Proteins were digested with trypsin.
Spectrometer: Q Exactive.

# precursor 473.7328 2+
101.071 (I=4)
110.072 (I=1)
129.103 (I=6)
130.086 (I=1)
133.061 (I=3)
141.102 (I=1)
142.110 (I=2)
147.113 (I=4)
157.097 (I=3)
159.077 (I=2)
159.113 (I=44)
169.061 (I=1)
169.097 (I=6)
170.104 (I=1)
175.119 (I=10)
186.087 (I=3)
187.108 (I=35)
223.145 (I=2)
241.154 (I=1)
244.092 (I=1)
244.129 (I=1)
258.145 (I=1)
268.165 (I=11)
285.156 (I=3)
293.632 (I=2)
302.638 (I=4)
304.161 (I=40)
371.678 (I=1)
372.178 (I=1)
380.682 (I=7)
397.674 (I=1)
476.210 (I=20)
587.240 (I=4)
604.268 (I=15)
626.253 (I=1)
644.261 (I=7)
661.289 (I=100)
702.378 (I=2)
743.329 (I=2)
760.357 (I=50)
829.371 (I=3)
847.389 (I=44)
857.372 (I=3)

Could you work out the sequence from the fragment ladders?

The precursor ion at m/z 473.7328 carries charge 2+, so its neutral mass is 945.451 Da.

The y series goes from the C-terminus, and its starting value is water plus a proton (19.018):
y1 175.119: +156.101 = R
y2 304.161: +129.042 = E
y4 476.210: +172.049 = a gap that could be D + G
y5 604.268: +128.058 = Q
y6 661.289: +57.021 = G
y7 760.357: +99.068 = V
y8 847.389: +87.032 = S
MH+ minus the last y ion: 99.07 = V

Sequence with mass gaps: VSVGQ[gap 172.049]ER.

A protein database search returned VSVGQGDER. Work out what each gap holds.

172.049 = GD (calculated 172.048)
The peptide's calculated mass is 945.452 Da.

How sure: 99%
Fragment matches:
101.07: imm(Q)
129.10: int. VG-28
157.10: int. VG
159.11: a(2)
169.10: b(2)-18
175.12: y(1)
186.09: int. GQ
187.11: b(2)
244.13: int. SVG
268.17: b(3)-18
285.16: int. VGQ
293.63: y(5)-18(2+)
302.64: y(5)(2+)
304.16: y(2)
371.68: y(7)-18(2+)
380.68: y(7)(2+)
476.21: y(4)
587.24: y(5)-17
604.27: y(5)
644.26: y(6)-17
661.29: y(6)
743.33: y(7)-17
760.36: y(7)
829.37: y(8)-18
847.39: y(8)